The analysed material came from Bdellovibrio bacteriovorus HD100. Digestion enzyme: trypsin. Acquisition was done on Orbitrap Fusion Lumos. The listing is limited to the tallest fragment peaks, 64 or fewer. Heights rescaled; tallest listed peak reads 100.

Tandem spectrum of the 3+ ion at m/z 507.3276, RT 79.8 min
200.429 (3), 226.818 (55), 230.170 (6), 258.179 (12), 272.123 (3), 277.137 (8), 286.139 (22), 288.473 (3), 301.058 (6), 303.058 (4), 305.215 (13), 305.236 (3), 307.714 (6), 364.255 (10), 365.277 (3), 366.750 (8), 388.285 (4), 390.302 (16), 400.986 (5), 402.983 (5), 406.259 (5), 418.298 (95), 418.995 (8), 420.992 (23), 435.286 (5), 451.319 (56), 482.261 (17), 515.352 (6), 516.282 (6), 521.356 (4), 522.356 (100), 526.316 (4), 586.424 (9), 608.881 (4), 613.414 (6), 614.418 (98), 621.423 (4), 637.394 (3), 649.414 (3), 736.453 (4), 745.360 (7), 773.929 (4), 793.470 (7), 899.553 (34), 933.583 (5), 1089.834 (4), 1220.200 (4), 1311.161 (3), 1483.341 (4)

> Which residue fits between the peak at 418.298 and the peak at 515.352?
The gap amounts to 97.054; the matching residue is proline (P) at residue mass 97.053.

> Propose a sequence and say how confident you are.
[TMTpro]-IPVLGDVAK[TMTpro] (very high, 99%)

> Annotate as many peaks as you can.
272.123 -> internal GDV | 286.139 -> internal LGD | 305.215 -> intact tag | 390.302 -> a1 | 418.298 -> b1 | 451.319 -> y1 | 482.261 -> internal PVLGD | 515.352 -> b2 | 522.356 -> y2 | 586.424 -> a3 | 614.418 -> b3 | 621.423 -> y3 | 736.453 -> y4 | 793.470 -> y5 | 899.553 -> b6

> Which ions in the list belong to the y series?
y1, y2, y3, y4 and y5.